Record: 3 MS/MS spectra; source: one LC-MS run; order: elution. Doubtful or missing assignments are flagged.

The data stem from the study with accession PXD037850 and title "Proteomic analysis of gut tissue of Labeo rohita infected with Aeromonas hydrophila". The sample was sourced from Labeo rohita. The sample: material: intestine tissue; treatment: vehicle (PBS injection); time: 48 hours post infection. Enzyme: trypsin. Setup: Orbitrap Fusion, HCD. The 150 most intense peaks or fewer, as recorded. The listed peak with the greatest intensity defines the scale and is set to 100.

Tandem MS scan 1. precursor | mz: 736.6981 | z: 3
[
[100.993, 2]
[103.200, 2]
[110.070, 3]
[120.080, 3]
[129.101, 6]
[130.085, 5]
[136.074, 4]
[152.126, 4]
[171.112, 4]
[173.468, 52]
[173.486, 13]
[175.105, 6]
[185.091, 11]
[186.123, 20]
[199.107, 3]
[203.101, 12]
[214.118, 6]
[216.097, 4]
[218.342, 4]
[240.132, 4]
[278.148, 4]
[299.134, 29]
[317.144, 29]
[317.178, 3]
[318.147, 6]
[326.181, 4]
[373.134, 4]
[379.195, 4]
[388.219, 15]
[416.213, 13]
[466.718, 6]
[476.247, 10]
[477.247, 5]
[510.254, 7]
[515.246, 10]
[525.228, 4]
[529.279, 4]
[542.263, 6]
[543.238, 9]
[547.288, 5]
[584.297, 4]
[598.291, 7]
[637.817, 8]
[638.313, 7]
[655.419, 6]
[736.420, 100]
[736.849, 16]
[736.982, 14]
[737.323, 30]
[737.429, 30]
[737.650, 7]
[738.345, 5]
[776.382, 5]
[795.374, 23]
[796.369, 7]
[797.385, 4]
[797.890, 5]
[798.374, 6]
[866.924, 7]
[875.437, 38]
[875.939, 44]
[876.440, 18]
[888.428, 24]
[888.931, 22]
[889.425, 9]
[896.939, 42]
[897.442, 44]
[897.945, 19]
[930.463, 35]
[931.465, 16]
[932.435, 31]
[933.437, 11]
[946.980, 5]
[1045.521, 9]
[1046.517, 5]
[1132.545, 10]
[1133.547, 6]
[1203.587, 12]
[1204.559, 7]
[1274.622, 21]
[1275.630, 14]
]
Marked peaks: 110.07: Imm-H | 136.07: Imm-Y | 175.11: a2 | 185.09: b2-H2O | 203.10: b2 | 299.13: b3-H2O | 317.14: b3 | 318.15: b3 13C | 388.22: a4 | 416.21: b4 | 466.72: y10^2 | 529.28: b10-H2O^2 | 637.82: y14^2 | 638.31: y14^2 13C | 738.35: y8 | 795.37: y9 | 797.39: y16^2 | 797.89: y16^2 13C | 932.44: y10 | 933.44: y10 13C | 1045.52: y11 | 1046.52: y11 13C | 1132.55: y12 | 1133.55: y12 13C | 1203.59: y13 | 1274.62: y14 | 1275.63: y14 13C
Likeliest peptide: TTNVPTYRAASIHGGAGGYGTR as its M+1 isotope
Assignment confidence: probable, 90%
Lower-ranked matches: n/a
PTMs: none
Calculated mass: 2206.0879 Da
Bond coverage: 11 of 21
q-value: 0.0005
Protein match: Type I cytoskeletal 18 (ROHU_030168, A0A498L7I0)
Position in protein: 29-50
Species: Labeo rohita
Order not shown by the fragments: P5-T6, Y7-R8, G15-R22

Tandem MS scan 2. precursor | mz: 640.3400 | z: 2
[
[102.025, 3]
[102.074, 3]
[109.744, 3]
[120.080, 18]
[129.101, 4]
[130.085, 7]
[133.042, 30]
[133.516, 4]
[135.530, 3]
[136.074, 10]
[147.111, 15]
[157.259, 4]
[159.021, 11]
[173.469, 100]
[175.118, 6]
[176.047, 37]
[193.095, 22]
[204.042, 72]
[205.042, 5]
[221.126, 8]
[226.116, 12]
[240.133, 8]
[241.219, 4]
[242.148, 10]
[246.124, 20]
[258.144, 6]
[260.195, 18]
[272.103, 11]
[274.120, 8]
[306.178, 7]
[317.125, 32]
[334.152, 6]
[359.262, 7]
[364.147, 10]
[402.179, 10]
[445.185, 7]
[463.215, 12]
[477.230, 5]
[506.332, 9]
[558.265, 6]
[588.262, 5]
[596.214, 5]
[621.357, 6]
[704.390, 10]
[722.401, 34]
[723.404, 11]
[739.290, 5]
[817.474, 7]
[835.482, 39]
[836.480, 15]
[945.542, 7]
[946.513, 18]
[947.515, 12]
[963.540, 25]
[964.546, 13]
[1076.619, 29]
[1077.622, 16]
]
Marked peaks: 120.08: Imm-F | 129.10: y1-H2O | 130.09: y1-NH3 | 133.04: Imm-C(cam) | 147.11: y1 | 176.05: a1 | 204.04: b1 | 242.15: LQ internal | 260.20: y2 | 317.13: b2 | 359.26: y3 | 364.15: TDF internal | 445.19: b3 | 463.22: TDFV internal | 477.23: LTDF internal | 506.33: y4 | 558.27: b4 | 621.36: y5 | 704.39: y6-H2O | 722.40: y6 | 723.40: y6 13C | 817.47: y7-H2O | 835.48: y7 | 836.48: y7 13C | 945.54: y8-H2O | 946.51: y8-NH3 | 947.52: y8-NH3 13C | 963.54: y8 | 964.55: y8 13C | 1076.62: y9 | 1077.62: y9 13C
Likeliest peptide: [Carbamyl]-C[Carbamidomethyl]LQLTDFVIK
Assignment confidence: probable, 90%
Lower-ranked matches: n/a
PTMs: carbamylation on the N-terminus and carbamidomethylation on C1
Calculated mass: 1278.6642 Da
Bond coverage: 9 of 9
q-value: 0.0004
Protein match: 60S ribosomal protein L14 (H4Q32_006264, A0ABQ8LQK5)
Position in protein: 80-89
Species: Labeo rohita
Order not shown by the fragments: none

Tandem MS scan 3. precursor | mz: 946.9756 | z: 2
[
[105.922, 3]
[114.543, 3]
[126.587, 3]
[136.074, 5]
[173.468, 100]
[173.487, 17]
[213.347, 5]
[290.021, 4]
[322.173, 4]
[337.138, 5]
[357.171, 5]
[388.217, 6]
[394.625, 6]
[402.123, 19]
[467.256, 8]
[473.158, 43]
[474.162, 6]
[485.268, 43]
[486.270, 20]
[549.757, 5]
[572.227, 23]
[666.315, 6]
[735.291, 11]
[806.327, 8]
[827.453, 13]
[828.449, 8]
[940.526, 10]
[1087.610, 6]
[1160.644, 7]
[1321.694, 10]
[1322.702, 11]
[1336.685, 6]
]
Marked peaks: 136.07: Imm-Y | 388.22: y4 | 402.12: b3 | 467.26: y5-H2O | 473.16: b4 | 474.16: b4 13C | 485.27: y5 | 486.27: y5 13C | 572.23: b5 | 735.29: b6 | 806.33: b7 | 827.45: y9 | 1087.61: y11 | 1321.69: y13 | 1322.70: y13 13C
Likeliest peptide: [Carbamyl]-EDNAVYAFLGLTAPPGSK
Assignment confidence: possible, 40%
Lower-ranked matches: none of these - possible, 60%